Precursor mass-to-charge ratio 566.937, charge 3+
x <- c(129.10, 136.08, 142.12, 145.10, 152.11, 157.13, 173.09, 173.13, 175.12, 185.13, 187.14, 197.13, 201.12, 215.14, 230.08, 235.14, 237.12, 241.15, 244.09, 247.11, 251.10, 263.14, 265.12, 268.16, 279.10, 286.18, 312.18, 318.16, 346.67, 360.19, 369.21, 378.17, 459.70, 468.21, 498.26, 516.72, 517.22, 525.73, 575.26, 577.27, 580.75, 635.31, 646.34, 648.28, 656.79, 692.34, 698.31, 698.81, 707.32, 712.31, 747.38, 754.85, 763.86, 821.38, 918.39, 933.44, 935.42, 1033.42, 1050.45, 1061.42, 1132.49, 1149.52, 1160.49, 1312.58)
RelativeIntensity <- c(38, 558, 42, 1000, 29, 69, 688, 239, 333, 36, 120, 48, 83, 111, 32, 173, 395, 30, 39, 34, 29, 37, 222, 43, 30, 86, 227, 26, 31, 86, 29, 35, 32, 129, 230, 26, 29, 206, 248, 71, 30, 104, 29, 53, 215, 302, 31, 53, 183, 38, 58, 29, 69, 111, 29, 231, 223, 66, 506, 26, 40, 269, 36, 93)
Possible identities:
* TALTYVDNEGHWHR	99%
Modified residues: none
Calculated mass: 1697.7910 Da
Peak assignments: 136.08 imm Y | 145.10 a2 | 157.13 int. AL-CO | 173.09 b2 | 175.12 y1 | 185.13 int. AL | 187.14 int. LT-CO | 197.13 int. LT-H2O | 215.14 int. LT | 230.08 int. DN | 235.14 int. YV-CO | 237.12 int. TY-CO | 244.09 int. NE | 247.11 int. TY-H2O | 263.14 int. YV | 265.12 int. TY | 268.16 b3-H2O | 286.18 b3 | 312.18 y2 | 318.16 y4^2 | 346.67 y5^2 | 369.21 b4-H2O | 378.17 int. YVD | 459.70 y7-NH3^2 | 468.21 y7^2 | 498.26 y3 | 516.72 y8-H2O^2 | 517.22 y8-NH3^2 | 525.73 y8^2 | 575.26 y9^2 | 635.31 y4 | 648.28 y10-NH3^2 | 656.79 y10^2 | 692.34 y5 | 698.31 y11-H2O^2 | 698.81 y11-NH3^2 | 707.32 y11^2 | 754.85 y12-H2O^2 | 763.86 y12^2 | 821.38 y6 | 918.39 y7-NH3 | 935.42 y7 | 1033.42 y8-NH3 | 1050.45 y8 | 1132.49 y9-NH3 | 1149.52 y9 | 1312.58 y10

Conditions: Organism(s): Marchantia polymorpha. The digesting enzyme was trypsin. Spectra were acquired by HCD fragmentation; the instrument was Orbitrap Exploris 480.